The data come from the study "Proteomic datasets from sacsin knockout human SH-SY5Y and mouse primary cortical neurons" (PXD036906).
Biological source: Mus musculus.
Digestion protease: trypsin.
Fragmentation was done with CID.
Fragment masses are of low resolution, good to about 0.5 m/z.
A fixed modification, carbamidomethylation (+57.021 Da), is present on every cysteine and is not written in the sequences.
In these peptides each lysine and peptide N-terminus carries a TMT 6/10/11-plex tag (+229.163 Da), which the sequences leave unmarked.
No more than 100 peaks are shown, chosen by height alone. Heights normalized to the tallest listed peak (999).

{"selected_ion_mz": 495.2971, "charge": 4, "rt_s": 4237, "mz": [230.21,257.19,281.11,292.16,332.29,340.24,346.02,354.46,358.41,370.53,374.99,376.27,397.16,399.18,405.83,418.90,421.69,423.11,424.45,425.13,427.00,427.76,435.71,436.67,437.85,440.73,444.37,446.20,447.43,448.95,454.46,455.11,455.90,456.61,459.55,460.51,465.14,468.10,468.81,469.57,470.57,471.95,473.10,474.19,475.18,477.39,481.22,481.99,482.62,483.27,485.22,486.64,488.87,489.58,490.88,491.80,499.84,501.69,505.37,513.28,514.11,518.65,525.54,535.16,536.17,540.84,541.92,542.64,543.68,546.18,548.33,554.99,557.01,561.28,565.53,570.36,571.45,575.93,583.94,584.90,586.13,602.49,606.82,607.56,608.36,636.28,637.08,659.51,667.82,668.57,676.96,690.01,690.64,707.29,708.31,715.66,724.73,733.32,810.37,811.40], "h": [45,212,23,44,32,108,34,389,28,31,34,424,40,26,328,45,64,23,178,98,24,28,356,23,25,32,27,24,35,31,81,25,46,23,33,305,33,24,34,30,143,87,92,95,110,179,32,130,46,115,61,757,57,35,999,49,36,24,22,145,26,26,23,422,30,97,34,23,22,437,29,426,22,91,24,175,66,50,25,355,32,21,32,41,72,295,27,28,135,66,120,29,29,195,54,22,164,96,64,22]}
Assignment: LLNHYQAVPSLHK, 99%
Chemical formula: C86[13C]8H150N22[15N]2O22 | Calculated mass: 1977.1566 Da | Explained intensity: 46% | Bonds covered: 8 of 12 | Protein match: Exostosin-like 2 (Extl2, Q9ES89) | Species: Mus musculus | Precursor neutral mass: 1977.159 Da | Residues whose order the peaks leave open: L2-N3, Q6-V8, P9-S10
Annotated peaks: y1 +K = 376.27 | y2 +H = 513.28 | y2++ = 257.19 | y5++ +PSL = 405.83 | y8++ +QAV = 554.99 | y9++ +Y = 636.28 | y10+++ +H = 470.57 | y12+++ +LN = 546.18 | b3 +LLN = 570.36 | b4 +H = 707.29 | b4++ = 354.46 | b5++ +Y = 435.71 | b8++ +QAV = 584.90 | b10++ +PS = 676.96 | b11++ +L = 733.32 | y7-H2O++ = 481.99 | b10-H2O++ = 667.82 | b7++ or b12+++ = 535.16 | y2 iso1 = 514.11 | b3 iso1 = 571.45 | b4 iso1 = 708.31